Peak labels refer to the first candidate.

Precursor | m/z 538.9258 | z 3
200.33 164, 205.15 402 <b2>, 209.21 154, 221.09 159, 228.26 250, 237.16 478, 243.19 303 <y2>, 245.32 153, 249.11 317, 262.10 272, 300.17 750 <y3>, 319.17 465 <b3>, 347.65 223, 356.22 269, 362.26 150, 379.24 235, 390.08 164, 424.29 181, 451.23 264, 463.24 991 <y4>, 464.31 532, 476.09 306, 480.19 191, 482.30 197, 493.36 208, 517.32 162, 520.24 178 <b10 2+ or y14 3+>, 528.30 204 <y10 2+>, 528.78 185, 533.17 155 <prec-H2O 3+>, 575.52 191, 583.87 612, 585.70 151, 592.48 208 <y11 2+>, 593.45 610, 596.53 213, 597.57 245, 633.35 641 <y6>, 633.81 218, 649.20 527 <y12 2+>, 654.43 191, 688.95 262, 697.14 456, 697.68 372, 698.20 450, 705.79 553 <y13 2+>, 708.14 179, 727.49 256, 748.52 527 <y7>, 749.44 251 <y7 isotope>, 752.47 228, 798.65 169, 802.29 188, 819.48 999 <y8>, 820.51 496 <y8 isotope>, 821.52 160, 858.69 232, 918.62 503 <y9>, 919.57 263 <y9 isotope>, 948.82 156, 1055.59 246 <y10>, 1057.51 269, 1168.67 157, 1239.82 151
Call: GFNLQHVADGLYGSH
ID confidence: 99%
Formula: C72H103N21O22
Calculated monoisotopic mass: 1613.7587 Da
Precursor error: -1.9 ppm
Matched intensity: 43%
Cleavages seen: 11 of 14
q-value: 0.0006
Residues whose order the peaks leave open: G1-F2, G10-L11, S14-H15

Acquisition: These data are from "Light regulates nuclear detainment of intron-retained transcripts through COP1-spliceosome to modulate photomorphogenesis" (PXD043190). Sample species: Arabidopsis thaliana. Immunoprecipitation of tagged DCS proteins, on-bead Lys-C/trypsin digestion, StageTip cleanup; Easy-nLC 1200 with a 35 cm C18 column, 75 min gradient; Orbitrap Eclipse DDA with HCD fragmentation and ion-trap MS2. Recorded for this sample: genotype: DCS4 overexpression (Flag tag); treatment: immunoprecipitation bait DCS4 (Flag tag). Proteolysis was carried out with trypsin. The peptide ions were fragmented by HCD. Expect fragment mass errors of up to 0.5 m/z.